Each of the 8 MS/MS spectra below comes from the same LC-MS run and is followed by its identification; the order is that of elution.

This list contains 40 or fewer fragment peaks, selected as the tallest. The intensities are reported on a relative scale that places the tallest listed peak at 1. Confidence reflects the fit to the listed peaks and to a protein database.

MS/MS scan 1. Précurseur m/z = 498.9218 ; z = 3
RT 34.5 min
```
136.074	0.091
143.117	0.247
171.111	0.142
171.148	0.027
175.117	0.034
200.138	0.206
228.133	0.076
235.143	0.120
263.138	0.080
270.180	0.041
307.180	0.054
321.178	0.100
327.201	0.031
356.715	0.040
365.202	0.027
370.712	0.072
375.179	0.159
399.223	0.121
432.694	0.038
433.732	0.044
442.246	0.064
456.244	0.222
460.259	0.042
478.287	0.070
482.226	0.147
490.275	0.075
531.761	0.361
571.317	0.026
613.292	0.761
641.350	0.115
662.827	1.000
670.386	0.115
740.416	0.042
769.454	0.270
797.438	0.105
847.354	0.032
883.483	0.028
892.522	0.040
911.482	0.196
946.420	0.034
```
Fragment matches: 175.117: y1 +R; 460.259: y3 +RE; 375.179: y6++ +SSD; 432.694: y7++ +D; 482.226: y8++ +V; 531.761: y9++ +V; 613.292: y10++ +Y; 662.827: y11++ +V; 171.111: b2 +AV; 270.180: b3 +V; 442.246: y3-H2O; 847.354: y7-NH3; 946.420: y8-NH3; 143.117: a2; 235.143: int. VY-CO; 263.138: int. VY; 136.074: imm. Y
Match: AVVYVVDSSDRER - 0.99
Molecular formula: C63H103N19O23; Error: -2.6 ppm; Stretches of unproven order: A1-V2, S8-D10, R11-E12
Probable second peptide in the scan: NIVVQQAPK (2+, m/z 498.79): 228.133: b2; 327.201: b3; 571.317: y5; 670.386: y6; 769.454: y7

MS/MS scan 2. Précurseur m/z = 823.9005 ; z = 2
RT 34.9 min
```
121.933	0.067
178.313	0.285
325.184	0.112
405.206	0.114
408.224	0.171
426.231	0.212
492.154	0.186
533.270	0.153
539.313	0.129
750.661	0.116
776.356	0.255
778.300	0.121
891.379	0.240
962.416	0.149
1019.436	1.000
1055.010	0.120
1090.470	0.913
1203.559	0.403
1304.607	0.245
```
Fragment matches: 405.206: y5; 533.270: y7 +GA; 776.356: y10 +GAD; 891.379: y11 +D; 962.416: y12 +A; 1019.436: y13 +G; 1090.470: y14 +A; 1203.559: y15 +L; 1304.607: y16 +T; 325.184: b4-H2O; 426.231: b5-H2O; 539.313: b6-H2O
Match: LAGTTLAGADGADGAGGSGK - 0.90
Molecular formula: C66H111N21O28; Error: -2.6 ppm; Stretches of unproven order: L1-T4, G11-D13, G14-A15, G16-K20

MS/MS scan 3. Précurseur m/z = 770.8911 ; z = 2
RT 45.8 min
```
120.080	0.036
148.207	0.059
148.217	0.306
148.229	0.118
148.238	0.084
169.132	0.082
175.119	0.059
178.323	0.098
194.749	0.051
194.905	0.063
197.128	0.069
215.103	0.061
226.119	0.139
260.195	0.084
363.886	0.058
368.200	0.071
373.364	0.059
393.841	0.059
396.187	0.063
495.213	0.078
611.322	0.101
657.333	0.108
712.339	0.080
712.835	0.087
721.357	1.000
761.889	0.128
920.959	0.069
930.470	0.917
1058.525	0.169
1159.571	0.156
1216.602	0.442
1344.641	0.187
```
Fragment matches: 175.119: y1 +R; 930.470: y8; 1058.525: y9 +Q; 1159.571: y10 +T; 1216.602: y11 +G; 1344.641: y12 +Q; 721.357: y13++ +P; 197.128: b2 +VP; 611.322: b6; 712.339: y13-H2O++; 712.835: y13-NH3++; 169.132: a2; 761.889: precursor-H2O++; 226.119: int. PQ
Match: VPQGTQPGEEMVLR - 0.99
Molecular formula: C65H109N19O22S; Error: -2.5 ppm; Stretches of unproven order: P7-L13

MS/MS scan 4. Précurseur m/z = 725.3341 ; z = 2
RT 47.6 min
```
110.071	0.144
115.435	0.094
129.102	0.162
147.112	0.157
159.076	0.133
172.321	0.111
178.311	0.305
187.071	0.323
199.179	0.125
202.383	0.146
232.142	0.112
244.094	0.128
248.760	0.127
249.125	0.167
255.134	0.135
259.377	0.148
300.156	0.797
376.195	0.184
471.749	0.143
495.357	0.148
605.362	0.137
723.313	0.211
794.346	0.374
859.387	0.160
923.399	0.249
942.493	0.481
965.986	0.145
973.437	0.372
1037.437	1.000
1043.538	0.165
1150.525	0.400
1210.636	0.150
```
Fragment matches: 232.142: y2 +GR; 376.195: y4 +SG; 723.313: y7 +M[+15.9949]EA; 794.346: y8 +A; 923.399: y9 +E; 1037.437: y10 +N; 1150.525: y11 +L; 187.071: b2 +DA; 300.156: b3 +L; 973.437: y10-CH4SO; 159.076: a2; 244.094: int. NE
Match: DALLNEAM[+15.9949]EASGGR - 0.99
Molecular formula: C57H96N18O24S; Error: -2.0 ppm; Stretches of unproven order: D1-A2, M8-A10, S11-G12, G13-R14

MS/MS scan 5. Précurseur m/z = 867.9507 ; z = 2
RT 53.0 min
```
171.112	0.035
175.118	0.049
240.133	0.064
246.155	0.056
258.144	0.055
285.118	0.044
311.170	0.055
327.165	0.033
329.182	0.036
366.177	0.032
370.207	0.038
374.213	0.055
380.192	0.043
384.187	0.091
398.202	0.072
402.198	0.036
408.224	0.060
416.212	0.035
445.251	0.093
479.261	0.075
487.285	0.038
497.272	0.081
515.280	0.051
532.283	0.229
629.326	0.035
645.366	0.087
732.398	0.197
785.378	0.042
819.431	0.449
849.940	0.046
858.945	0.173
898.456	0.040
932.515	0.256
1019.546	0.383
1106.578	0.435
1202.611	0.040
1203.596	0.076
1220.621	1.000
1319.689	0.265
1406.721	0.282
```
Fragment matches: 175.118: y1 +R; 246.155: y2 +A; 374.213: y3 +Q; 445.251: y4 +A; 532.283: y5 +S; 645.366: y6 +L; 732.398: y7 +S; 819.431: y8 +S; 932.515: y9 +L; 1019.546: y10 +S; 1106.578: y11 +S; 1220.621: y12 +N; 1319.689: y13 +V; 1406.721: y14 +S; 171.112: b2 +IG; 258.144: b3 +S; 329.182: b4 +A; 416.212: b5 +S; 515.280: b6 +V; 629.326: b7 +N; 1202.611: y12-H2O; 1203.596: y12-NH3; 240.133: b3-H2O; 311.170: b4-H2O; 398.202: b5-H2O; 497.272: b6-H2O; 785.378: b9-H2O; 898.456: b10-H2O; 487.285: a6; 858.945: precursor-H2O++; 402.198: int. NSSL
Match: IGSASVNSSLSSLSAQAR - 0.99
Molecular formula: C70H123N23O28; Error: -2.3 ppm; Stretches of unproven order: I1-G2

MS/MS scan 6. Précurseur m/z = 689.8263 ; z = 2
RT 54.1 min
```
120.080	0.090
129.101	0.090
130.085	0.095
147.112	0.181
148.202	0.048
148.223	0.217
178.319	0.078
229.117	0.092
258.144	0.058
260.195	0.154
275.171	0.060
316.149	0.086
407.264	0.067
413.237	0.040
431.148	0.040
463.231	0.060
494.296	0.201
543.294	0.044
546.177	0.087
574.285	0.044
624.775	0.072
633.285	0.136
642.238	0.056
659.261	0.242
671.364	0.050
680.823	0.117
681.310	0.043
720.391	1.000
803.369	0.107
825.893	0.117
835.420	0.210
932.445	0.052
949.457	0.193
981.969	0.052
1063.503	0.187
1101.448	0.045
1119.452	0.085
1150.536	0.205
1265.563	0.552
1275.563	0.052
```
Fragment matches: 147.112: y1 +K; 260.195: y2 +L; 407.264: y3 +F; 494.296: y4 +S; 720.391: y6 +PE; 835.420: y7 +D; 949.457: y8 +N; 1063.503: y9 +N; 1150.536: y10 +S; 1265.563: y11 +D; 633.285: y11++; 229.117: b2 +ID; 316.149: b3 +S; 659.261: b6 +NND; 1119.452: b10; 129.101: y1-H2O; 130.085: y1-NH3; 932.445: y8-NH3; 624.775: y11-NH3++; 642.238: b6-NH3; 1101.448: b10-H2O; 680.823: precursor-H2O++; 681.310: precursor-NH3++; 431.148: int. DSNN; 574.285: int. PESFL; 120.080: imm. F
Match: IDSNNDPESFLK - 0.99
Molecular formula: C59H91N15O23; Error: -2.3 ppm; Stretches of unproven order: P7-E8

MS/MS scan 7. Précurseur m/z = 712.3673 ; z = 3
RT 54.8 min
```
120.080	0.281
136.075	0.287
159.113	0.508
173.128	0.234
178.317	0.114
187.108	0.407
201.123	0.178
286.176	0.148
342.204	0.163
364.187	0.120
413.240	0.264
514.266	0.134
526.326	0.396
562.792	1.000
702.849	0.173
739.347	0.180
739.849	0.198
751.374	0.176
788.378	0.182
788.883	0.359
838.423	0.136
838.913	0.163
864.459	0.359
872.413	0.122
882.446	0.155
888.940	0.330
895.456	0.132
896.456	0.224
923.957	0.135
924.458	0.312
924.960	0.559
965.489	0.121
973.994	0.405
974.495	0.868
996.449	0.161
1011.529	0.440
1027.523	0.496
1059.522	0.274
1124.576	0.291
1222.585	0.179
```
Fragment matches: 1027.523: y9; 514.266: y9++; 1124.576: y10 +P; 562.792: y10++; 751.374: b7; 864.459: b8 +L; 1011.529: b9 +F; 286.176: y3-NH3; 120.080: imm. F; 136.075: imm. Y
Match: TLEHNGVLFPPEYTPHGVK - 0.90
Molecular formula: C99H147N25O28; Error: -2.2 ppm; Stretches of unproven order: T1-V7, P11-K19

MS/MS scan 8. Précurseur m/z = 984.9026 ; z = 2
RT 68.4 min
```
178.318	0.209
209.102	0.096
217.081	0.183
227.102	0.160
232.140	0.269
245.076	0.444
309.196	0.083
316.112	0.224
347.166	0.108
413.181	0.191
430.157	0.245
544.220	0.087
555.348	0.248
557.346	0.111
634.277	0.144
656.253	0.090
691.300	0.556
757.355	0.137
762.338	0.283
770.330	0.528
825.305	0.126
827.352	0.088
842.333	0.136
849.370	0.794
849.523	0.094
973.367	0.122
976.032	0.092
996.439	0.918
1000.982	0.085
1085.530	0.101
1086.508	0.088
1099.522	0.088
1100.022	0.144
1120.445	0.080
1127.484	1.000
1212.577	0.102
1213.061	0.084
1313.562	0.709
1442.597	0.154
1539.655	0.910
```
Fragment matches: 232.140: y2 +GR; 347.166: y3 +D; 634.277: y6 +GTE; 691.300: y7 +G; 762.338: y8 +A; 849.370: y9 +S; 996.439: y10 +F; 1127.484: y11 +M; 1313.562: y12 +W; 1442.597: y13 +E; 1539.655: y14 +P; 770.330: y14++; 827.352: y15++ +N; 245.076: b2 +DE; 316.112: b3 +A; 430.157: b4 +N; 656.253: b6 +PE; 842.333: b7 +W; 973.367: b8 +M; 1120.445: b9 +F; 825.305: b7-NH3; 217.081: a2; 227.102: int. PE; 413.181: int. PEW; 544.220: int. PEWM
Match: DEANPEWMFSAGGTEDGR - 0.99
Molecular formula: C82H117N23O32S; Error: -2.5 ppm; Stretches of unproven order: D1-E2, G13-E15, G17-R18

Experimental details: The study's record names Yarrowia lipolytica and Rhodotorula toruloides. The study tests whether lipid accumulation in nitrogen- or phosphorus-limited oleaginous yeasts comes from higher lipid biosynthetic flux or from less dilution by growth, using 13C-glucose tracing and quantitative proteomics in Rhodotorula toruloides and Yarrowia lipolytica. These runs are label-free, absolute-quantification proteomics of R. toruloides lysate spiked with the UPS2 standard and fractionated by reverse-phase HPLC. Experimental condition: strain: IFO0880; material: cells; method: label-free data-dependent acquisition, Orbitrap Fusion Lumos. The digestion used trypsin. How were the ions fragmented? By HCD.